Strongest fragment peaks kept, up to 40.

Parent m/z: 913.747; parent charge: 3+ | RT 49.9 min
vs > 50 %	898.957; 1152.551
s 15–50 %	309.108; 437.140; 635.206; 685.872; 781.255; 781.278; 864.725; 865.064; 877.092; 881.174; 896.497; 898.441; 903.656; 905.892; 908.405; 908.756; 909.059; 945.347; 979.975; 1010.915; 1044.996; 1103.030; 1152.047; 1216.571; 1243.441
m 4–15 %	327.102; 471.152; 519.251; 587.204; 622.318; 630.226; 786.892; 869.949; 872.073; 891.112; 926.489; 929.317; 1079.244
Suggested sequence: FC(+57.02)ETNEYGGNSLSKPC(+57.02)IFPSIYR (60%)
Precursor neutral mass: 2738.219 Da
Peaks accounted for: b3 437.140, b5-NH3 635.206, b6 781.278, y22³⁺ 864.725, y22³⁺ M+1 865.064, y15²⁺ 869.949, y16²⁺ 898.441, y17²⁺ 979.975, y20²⁺ 1152.047, y21²⁺ 1216.571

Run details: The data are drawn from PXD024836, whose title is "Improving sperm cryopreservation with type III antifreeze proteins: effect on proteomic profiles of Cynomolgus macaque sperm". Experimental condition: organism: Macaca fascicularis; material: sperm. The enzyme used for digestion was trypsin. The instrument used was timsTOF Pro.